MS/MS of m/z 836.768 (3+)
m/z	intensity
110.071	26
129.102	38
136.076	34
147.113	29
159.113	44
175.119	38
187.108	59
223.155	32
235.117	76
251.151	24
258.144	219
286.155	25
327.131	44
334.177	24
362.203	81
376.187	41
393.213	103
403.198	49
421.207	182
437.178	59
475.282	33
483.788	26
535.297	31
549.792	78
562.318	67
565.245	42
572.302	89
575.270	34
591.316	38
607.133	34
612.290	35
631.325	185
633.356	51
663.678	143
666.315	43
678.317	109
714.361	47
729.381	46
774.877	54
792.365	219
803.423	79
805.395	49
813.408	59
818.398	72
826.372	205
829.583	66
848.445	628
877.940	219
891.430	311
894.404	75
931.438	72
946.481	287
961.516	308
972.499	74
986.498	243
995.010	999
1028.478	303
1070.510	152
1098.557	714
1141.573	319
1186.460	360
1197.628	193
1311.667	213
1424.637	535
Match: SVAYVPHSDQLNVHISQASLSQK (0.99)
Modified residues: none
Chemical formula: C109H174N32O36
Bond coverage: 14 of 22
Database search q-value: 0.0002
Source protein: Nucleoplasmin-like domain-containing protein (PPAR00522_LOCUS6396, A0A7S0UVZ9)
Residues: 12-34
Observed mass: 2507.282 Da
Fragment annotation: 995.01 y(18)++, 848.45 y(8), 961.52 y(9), 946.48 y(17)++, 986.50 y(18)-NH3++, 877.94 y(16)++, 258.14 b(3), 421.21 b(4), 678.32 PHSDQL internal, 393.21 a(4), 362.20 y(3), 549.79 y(10)++, 562.32 y(5), 187.11 b(2), 437.18 PHSD internal, 633.36 y(6), 403.20 b(4)-H2O, 159.11 a(2), 129.10 y(1)-H2O, 136.08 imm(Y), 475.28 y(4), 147.11 y(1), 110.07 imm(H), 334.18 VAY internal

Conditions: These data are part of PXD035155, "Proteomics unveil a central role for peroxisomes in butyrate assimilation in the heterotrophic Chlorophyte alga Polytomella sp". Sample origin: Polytomella sp. SAG 198.80. Conditions of this sample: strain: SAG 198.80; material: cells; medium: HBP medium with butyrate (1 gC/L); time: exponential growth phase. Peptides were produced with trypsin as the protease. Tandem mass spectra were obtained on Q Exactive HF.